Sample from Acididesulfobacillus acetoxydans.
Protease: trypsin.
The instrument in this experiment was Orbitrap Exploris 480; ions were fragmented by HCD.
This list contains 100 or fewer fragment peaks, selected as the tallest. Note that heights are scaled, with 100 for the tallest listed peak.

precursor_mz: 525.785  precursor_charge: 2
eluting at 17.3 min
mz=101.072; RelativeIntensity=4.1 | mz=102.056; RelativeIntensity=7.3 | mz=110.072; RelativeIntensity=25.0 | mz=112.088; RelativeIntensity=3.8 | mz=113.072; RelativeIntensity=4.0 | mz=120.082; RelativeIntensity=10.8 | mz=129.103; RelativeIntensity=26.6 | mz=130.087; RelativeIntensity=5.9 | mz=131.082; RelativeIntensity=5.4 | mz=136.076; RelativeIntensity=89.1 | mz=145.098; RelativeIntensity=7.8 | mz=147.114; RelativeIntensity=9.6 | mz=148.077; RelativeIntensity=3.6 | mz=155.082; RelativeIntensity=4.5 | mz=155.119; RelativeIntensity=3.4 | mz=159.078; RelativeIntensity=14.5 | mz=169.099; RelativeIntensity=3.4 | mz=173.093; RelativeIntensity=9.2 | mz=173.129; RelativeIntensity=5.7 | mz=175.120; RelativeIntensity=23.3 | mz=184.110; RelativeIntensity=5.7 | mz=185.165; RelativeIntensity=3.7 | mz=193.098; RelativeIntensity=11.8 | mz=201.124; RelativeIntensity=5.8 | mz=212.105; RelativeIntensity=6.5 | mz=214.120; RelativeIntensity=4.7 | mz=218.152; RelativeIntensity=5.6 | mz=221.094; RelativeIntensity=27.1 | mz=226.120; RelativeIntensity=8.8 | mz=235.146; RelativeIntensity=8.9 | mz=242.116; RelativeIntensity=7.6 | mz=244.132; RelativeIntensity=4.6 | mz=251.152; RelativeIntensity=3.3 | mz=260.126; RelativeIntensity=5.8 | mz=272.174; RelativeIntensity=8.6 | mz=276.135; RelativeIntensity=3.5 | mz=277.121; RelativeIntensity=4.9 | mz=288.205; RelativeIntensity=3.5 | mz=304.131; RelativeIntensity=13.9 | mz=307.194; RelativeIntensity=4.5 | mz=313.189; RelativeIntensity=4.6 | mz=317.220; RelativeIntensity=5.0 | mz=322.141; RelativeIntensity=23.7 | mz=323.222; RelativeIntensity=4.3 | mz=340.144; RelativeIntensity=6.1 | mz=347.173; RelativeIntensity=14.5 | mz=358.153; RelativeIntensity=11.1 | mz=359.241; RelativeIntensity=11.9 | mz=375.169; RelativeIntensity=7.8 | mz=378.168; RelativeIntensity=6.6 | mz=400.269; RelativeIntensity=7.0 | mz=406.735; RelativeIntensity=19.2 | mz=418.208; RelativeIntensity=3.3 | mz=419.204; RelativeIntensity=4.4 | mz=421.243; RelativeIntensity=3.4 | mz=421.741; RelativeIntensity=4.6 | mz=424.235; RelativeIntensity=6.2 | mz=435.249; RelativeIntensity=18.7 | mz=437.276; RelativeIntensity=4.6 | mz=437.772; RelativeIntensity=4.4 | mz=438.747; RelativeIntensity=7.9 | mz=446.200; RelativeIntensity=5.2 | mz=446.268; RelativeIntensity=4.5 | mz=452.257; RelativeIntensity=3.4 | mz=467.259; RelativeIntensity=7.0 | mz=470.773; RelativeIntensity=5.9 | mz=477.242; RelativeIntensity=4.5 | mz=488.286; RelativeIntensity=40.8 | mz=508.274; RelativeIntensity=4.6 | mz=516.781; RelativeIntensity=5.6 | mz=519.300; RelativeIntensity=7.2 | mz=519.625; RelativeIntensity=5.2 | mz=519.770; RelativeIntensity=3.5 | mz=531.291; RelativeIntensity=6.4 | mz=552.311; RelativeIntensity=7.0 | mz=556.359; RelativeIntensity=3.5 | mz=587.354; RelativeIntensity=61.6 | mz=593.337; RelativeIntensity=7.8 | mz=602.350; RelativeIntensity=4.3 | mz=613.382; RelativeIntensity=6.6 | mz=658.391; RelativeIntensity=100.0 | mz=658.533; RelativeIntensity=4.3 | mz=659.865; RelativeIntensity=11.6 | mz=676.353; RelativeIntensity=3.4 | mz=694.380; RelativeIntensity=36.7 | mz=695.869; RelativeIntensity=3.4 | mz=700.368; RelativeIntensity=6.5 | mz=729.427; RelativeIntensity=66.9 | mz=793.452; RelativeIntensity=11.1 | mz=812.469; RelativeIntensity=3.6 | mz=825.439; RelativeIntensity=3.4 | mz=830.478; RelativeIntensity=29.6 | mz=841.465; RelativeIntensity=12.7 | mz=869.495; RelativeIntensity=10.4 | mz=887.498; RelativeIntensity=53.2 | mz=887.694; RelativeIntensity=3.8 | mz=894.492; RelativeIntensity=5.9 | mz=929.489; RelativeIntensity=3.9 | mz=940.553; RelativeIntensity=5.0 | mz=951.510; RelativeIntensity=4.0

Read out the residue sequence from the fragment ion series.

The precursor ion (m/z 525.785, charge 2+) has a neutral mass of 1049.555 Da.

y series (read from the C-terminus; start 19.018, water plus a proton):
y1 175.120: +156.102 = R
y2 288.205: +113.085 = L/I
y3 359.241: +71.036 = A
y4 488.286: +129.045 = E
y5 587.354: +99.068 = V
y6 658.391: +71.037 = A
y7 729.427: +71.036 = A
y8 830.478: +101.051 = T
y9 887.498: +57.020 = G
Subtracting the last y ion from MH+: 163.06 = Y

Series: b; read from: N-terminus; start: a proton (1.007):
b2 221.094: +220.087 = perhaps G + Y (order unknown)
b3 322.141: +101.047 = T

With a calculated mass of 1049.551 Da, YGTAAVEALR is the matched peptide. The steps do not tell L from I, so the letters chosen there are not shown by the ladders.

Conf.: 99%
Peak assignments: y1 (175.120), y2 (288.205), y3 (359.241), y4 (488.286), y5 (587.354), y6 (658.391), y7 (729.427), y8 (830.478), y9 (887.498), b2 (221.094), b3 (322.141), y8-H2O (812.469), y8-H2O++ (406.735), y9-H2O (869.495), y9-H2O++ (435.249), b3-H2O (304.131), b4-H2O (375.169), a2 (193.098), parent-H2O++ (516.781), int. GT-CO (131.082), int. TA-CO (145.098), int. TA-H2O (155.082), int. GT (159.078), int. TA (173.093), int. TAA-H2O (226.120), int. TAA (244.132), immonium E (102.056), immonium R-NH3 (112.088), immonium Y (136.076)
Likely co-fragmented peptide: GYHLYVGGNGGVKPR [z=3] - y2 (272.174), b3 (358.153), y3 (400.269), y5 (556.359), y6 (613.382), y9 (841.465)